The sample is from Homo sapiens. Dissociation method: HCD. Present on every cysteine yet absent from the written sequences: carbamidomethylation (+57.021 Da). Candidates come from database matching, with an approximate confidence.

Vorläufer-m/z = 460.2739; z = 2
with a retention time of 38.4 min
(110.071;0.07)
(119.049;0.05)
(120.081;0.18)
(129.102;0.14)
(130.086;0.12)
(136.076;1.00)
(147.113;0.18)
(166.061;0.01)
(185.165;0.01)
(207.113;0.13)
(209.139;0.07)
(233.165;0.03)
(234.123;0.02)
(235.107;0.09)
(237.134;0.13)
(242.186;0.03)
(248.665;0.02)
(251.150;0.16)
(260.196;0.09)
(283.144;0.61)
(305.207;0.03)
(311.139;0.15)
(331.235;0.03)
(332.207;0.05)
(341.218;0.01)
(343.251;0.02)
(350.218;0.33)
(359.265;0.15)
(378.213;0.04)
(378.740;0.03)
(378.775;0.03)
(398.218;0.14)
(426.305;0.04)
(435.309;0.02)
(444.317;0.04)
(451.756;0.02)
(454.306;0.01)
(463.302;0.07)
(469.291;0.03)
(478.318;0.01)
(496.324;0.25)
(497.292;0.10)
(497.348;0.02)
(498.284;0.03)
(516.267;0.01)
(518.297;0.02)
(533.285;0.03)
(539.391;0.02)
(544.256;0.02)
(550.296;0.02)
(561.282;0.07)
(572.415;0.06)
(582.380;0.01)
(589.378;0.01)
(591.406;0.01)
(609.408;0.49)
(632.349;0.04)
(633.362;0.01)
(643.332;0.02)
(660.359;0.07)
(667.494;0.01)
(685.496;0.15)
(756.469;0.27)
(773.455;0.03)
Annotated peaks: y(1) +K 147.113, y(2) +L 260.196, y(3) +V 359.265, y(4) +H 496.324, y(4)++ 248.665, y(5) +I 609.408, y(5)++ 305.207, y(6) +F 756.469, y(6)++ 378.740, b(2) +YF 311.139, b(4) +IH 561.282, y(1)-H2O 129.102, y(1)-NH3 130.086, y(2)-H2O 242.186, b(6)-H2O++ 378.213, a(2) 283.144, a(4) 533.285, p-NH3++ 451.756, internal HV-CO 209.139, internal HV 237.134, internal IH 251.150, internal IHV 350.218, internal FIH 398.218, internal IHVL 463.302, immonium H 110.071, immonium F 120.081, immonium Y 136.076
Possible peptides:
1) YFIHVLK [very strong, 99%]
Mods: none
Elemental formula: C47H70N10O9
Monoisotopic mass: 918.5327 Da
Precursor error: +0.6 ppm
Share of listed intensity explained: 79%
Bonds covered: 6 of 6
Protein match: Glycine N-methyltransferase (GNMT, Q14749)
Residues: 286-292
Measured neutral mass: 918.533 Da